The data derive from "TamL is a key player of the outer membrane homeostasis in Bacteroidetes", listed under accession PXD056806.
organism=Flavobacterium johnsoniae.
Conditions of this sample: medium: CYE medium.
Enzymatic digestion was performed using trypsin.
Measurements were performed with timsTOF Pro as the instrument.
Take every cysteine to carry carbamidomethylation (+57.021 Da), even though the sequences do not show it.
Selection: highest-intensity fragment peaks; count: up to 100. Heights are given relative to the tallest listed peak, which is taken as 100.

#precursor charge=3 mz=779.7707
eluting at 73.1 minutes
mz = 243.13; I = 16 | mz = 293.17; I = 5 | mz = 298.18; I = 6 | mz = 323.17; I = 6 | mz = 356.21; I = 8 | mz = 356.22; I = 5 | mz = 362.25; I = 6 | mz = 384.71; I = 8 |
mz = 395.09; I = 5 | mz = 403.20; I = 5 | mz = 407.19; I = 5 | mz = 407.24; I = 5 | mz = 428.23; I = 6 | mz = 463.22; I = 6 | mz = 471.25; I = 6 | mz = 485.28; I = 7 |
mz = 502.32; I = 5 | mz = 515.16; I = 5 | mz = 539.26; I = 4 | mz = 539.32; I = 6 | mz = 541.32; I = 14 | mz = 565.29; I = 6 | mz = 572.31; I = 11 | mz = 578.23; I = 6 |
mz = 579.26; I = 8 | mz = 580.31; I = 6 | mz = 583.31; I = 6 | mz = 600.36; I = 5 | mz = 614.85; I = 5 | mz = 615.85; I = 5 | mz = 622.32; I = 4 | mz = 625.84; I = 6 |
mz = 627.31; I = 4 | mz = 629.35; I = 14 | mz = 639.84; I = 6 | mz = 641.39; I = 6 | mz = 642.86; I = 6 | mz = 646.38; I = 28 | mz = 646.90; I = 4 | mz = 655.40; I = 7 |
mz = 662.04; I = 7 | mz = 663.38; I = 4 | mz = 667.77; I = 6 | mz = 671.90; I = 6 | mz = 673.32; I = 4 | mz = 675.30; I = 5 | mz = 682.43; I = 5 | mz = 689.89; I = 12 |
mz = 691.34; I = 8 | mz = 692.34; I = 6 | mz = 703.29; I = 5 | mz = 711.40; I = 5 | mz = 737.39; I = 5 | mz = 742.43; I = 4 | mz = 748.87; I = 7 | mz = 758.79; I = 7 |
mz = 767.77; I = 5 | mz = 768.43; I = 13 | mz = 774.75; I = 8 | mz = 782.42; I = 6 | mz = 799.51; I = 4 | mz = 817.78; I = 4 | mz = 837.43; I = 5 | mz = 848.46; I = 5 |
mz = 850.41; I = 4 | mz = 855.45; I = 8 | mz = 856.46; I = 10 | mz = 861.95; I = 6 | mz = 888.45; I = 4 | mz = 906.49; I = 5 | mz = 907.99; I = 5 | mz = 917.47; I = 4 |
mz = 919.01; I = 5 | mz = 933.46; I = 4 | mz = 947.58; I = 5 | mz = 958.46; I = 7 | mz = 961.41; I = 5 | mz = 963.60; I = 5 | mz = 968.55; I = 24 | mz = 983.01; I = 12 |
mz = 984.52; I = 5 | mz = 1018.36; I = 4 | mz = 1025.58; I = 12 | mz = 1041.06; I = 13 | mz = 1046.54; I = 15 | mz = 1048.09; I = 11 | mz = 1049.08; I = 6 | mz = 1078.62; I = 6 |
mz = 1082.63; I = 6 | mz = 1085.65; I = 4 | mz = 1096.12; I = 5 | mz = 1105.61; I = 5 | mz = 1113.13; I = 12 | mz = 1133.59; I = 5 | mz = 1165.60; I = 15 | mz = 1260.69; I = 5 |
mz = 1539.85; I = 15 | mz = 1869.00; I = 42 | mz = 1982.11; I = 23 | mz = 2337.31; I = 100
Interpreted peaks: {"243.13": "b_2", "356.22": "b_3", "384.71": "y_6 2+", "428.23": "y_7 2+", "502.32": "y_4", "541.32": "y_9 2+", "572.31": "b_10 2+", "646.38": "y_11 2+", "768.43": "y_6", "855.45": "y_7", "906.49": "y_15 2+", "968.55": "y_8", "983.01": "b_17 2+", "1046.54": "b_9", "1048.09": "y_18 2+", "1096.12": "b_19 2+", "1869.00": "y_16", "1982.11": "y_17", "2337.31": "p"}
Matches: {"LEILGNYKDPIILSHEEILK": 0.99}
PTMs: none
Chemical formula: C108H177N25O32
Calculated monoisotopic mass: 2336.2991 Da
Precursor mass error: -3.8 ppm
Explained intensity: 41%
Bonds covered: 13 of 19
Precursor neutral mass: 2336.290 Da
Cleavage: one end was not made by the enzyme
Stretches of unproven order: L1-E2, N6-D9, H15-E16